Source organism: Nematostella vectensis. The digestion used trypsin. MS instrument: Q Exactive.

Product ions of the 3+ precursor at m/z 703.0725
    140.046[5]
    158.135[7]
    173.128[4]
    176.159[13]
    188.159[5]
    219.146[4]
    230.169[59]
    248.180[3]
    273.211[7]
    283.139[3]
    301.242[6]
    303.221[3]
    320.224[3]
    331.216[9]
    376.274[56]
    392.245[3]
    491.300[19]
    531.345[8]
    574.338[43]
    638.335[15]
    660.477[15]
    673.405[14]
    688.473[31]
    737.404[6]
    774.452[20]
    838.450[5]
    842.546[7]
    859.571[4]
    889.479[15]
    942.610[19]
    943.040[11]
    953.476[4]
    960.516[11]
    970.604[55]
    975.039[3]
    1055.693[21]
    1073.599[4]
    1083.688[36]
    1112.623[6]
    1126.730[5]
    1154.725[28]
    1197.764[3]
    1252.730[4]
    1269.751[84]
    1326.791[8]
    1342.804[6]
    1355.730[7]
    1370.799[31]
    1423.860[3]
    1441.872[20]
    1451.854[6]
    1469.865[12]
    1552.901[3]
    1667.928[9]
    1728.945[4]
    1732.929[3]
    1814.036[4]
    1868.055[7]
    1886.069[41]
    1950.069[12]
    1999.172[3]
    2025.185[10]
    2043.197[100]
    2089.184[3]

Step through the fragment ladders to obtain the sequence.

Precursor m/z 703.0725 at 3+ works out to 2106.196 Da neutral mass.

y ladder from the C-terminus, baseline water + proton = 19.018:
y1 376.274: +357.256 = K(+229.16)
y2 491.300: +115.026 = D
y3 638.335: +147.035 = M(+15.99)
y4 737.404: +99.069 = V
y5 838.450: +101.046 = T
y6 953.476: +115.026 = D
Mass difference, last y ion to MH+: 1153.73 = a gap (residues unknown)

With a proton (1.007) as the starting point, the b ladder from the N-terminus reads:
b1 331.216: +330.209 = T with the terminal +229.16
b2 688.473: +357.257 = K(+229.16)
b4 842.546: +154.073 = tentatively G + P, order unknown
b5 970.604: +128.058 = Q
b6 1083.688: +113.084 = L/I
b7 1154.725: +71.037 = A
b8 1269.751: +115.026 = D
b9 1370.799: +101.048 = T
b10 1469.865: +99.066 = V
Gap from the last b ion to MH+ - H2O: 619.33 = a gap (residues unknown)

These singly charged ions give only part of the sequence: (tmt)-TK(tmt)[154.073]QLADTVM(ox)DK(tmt). L = Leu or Ile.

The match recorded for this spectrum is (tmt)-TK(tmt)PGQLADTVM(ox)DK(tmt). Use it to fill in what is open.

- PG: calculated 154.074, observed 154.073
Total: 2106.196 Da calculated, 2106.196 Da from the precursor.

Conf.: 99%
Ion assignments: cleaved tag at 230.169; internal PGQ at 283.139; a1 at 303.221; b1 at 331.216; y1 at 376.274; y2 at 491.300; y3-CH4SO at 574.338; y3 at 638.335; a2 at 660.477; y4-CH4SO at 673.405; b2 at 688.473; y4 at 737.404; y5-CH4SO at 774.452; y5 at 838.450; b4 at 842.546; y6-CH4SO at 889.479; a5 at 942.610; y6 at 953.476; y7-CH4SO at 960.516; b5 at 970.604; a6 at 1055.693; y8-CH4SO at 1073.599; b6 at 1083.688; a7 at 1126.730; b7 at 1154.725; b8-NH3 at 1252.730; b8 at 1269.751; a9 at 1342.804; y11-CH4SO at 1355.730; b9 at 1370.799; a10 at 1441.872; b10-H2O at 1451.854; b10 at 1469.865; b11-CH4SO at 1552.901; b12-CH4SO at 1667.928